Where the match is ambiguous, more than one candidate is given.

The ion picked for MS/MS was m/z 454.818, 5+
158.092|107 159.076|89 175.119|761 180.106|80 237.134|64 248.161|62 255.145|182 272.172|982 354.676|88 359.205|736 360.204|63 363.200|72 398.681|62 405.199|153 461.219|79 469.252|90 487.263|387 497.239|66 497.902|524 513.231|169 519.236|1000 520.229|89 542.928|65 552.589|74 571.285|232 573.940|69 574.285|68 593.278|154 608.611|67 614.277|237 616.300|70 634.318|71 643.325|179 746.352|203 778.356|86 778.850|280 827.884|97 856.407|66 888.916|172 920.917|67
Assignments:
175.119 y1
272.172 y2
359.205 y3
180.106 y3++
487.263 y5
616.300 y6
643.325 y12++
778.356 b13++
519.236 b13+++
827.884 b14++
920.917 b16++
614.277 b16+++
255.145 y2-NH3
469.252 y5-H2O
634.318 y12-H2O++
158.092 a2
159.076 int(AS)
Best candidate: ANRM[+15.9949]EETHGIREDVEGASPR
Probability: 90%
Modifications: oxidation on M4
Theoretical neutral mass: 2269.0506 Da
Explained intensity: 64%
Backbone bonds with an ion: 8 of 19
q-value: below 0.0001
Protein match: Uncharacterized protein (PHATRDRAFT_48686, B7G7D1)
Neutral mass: 2269.054 Da
Order taken from the database: A1-H8, G9-D13

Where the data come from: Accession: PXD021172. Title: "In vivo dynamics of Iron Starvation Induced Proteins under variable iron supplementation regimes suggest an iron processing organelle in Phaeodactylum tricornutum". Organism: Phaeodactylum tricornutum. Recorded for this sample: material: cells. Digested with trypsin. The instrument was Q Exactive Plus.